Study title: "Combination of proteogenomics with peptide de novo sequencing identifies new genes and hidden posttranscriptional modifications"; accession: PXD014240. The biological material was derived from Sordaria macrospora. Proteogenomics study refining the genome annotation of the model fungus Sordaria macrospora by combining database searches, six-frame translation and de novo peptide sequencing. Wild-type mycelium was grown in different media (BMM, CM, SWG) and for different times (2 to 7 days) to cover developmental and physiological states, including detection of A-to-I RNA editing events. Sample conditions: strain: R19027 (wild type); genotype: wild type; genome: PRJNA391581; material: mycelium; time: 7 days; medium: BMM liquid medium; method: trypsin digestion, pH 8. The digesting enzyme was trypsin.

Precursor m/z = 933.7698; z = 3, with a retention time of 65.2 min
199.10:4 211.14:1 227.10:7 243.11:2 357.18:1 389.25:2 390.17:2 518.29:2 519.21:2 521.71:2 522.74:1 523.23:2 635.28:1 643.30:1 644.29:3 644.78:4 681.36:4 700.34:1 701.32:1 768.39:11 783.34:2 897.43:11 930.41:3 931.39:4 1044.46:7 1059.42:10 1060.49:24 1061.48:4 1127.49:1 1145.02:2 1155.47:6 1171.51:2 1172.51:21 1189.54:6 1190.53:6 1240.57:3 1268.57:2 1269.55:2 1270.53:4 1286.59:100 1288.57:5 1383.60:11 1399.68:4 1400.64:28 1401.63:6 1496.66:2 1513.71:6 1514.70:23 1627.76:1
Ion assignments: 1286.59 (y10), 1400.64 (b12), 1060.49 (y8), 1514.70 (y12), 1172.51 (b10), 1383.60 (b12-NH3), 897.43 (y7), 768.39 (y6), 227.10 (int(PE)), 1044.46 (b9), 1513.71 (b13), 1155.47 (b10-NH3), 1189.54 (y9), 1399.68 (y11), 681.36 (y5), 930.41 (b8), 390.17 (int(PEY)), 1269.55 (y10-NH3), 783.34 (b7), 518.29 (y4), 1496.66 (b13-NH3), 389.25 (y3), 519.21 (int(PEYE)), 1171.51 (y9-H2O), 1268.57 (b11-NH3), 243.11 (int(NQ)), 1627.76 (y13), 643.30 (b11++), 211.14 (b2), 635.28 (y10-NH3++), 357.18 (int(QLD)), 700.34 (y11++), 522.74 (b9++)
Leading candidate: LPSSHTC[Carbamidomethyl]FNQLDLPEYESYETLR (99%)
Modifications: carbamidomethylation on C7
Calculated monoisotopic mass: 2798.2858 Da
Precursor error: +0.6 ppm
Bond coverage: 15 of 22
Protein match: HECT-type E3 ubiquitin transferase (SMACR_06263, A0A8S8ZDN5)
Organism: Sordaria macrospora
Neutral mass: 2798.288 Da
Order not shown by the fragments: L1-P2, S3-C7, T21-R23